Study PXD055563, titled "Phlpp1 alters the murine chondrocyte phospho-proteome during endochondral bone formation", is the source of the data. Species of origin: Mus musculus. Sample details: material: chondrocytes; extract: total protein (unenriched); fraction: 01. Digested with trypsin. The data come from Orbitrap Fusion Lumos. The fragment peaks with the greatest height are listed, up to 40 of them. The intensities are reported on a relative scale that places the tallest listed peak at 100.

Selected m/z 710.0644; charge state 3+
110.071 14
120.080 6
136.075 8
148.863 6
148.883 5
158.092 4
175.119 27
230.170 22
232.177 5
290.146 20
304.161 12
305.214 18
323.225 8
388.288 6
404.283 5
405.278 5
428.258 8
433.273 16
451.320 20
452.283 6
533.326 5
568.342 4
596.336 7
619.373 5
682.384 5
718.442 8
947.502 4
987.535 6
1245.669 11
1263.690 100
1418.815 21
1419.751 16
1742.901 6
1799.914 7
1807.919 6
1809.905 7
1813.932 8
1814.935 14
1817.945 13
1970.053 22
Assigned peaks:
* 451.32 = y1
* 452.28 = b1
* 947.50 = b5-NH3
* 120.08 = imm. F
* 305.21 = whole tag
Suggested sequence: (tmtpro)-FNQNRPWSETIK(tmtpro)
Certainty: toss-up, 60%